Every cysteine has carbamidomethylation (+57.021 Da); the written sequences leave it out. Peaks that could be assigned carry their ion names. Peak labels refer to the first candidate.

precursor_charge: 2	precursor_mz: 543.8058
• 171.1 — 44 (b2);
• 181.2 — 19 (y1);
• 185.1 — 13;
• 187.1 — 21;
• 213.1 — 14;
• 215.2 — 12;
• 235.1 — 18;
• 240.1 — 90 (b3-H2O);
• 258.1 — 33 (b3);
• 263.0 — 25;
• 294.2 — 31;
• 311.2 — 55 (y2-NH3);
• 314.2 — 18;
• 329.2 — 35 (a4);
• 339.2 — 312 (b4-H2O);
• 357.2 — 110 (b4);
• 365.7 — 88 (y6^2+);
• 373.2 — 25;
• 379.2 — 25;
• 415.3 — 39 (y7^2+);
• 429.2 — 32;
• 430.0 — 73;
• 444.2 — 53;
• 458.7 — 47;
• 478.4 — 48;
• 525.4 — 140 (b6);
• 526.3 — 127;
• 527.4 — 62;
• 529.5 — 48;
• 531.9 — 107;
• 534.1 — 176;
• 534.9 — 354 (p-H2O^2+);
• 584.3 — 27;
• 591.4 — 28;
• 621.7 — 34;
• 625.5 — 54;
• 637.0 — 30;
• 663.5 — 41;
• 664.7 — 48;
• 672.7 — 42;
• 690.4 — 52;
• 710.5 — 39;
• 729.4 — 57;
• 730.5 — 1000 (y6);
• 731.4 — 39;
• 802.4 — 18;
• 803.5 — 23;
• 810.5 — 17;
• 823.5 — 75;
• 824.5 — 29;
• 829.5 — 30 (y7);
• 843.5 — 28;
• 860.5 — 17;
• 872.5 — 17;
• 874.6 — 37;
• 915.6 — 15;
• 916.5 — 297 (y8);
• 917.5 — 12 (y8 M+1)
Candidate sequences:
- AVSVPASFFR(+6) 99%
Elemental formula: C45[13C]6H77N13O13
Calculated monoisotopic mass: 1085.5965 Da
Intensity explained: 60%
Precursor neutral mass: 1085.597 Da

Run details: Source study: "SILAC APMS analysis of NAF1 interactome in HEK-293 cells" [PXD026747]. Source species: Homo sapiens. The sample: strain: Flp-In T-REx 293; material: cells; time: 3 h induction. Digestion of the proteins employed trypsin. Recorded on LTQ Orbitrap Elite. Fragment m/z values are accurate only to about 0.5.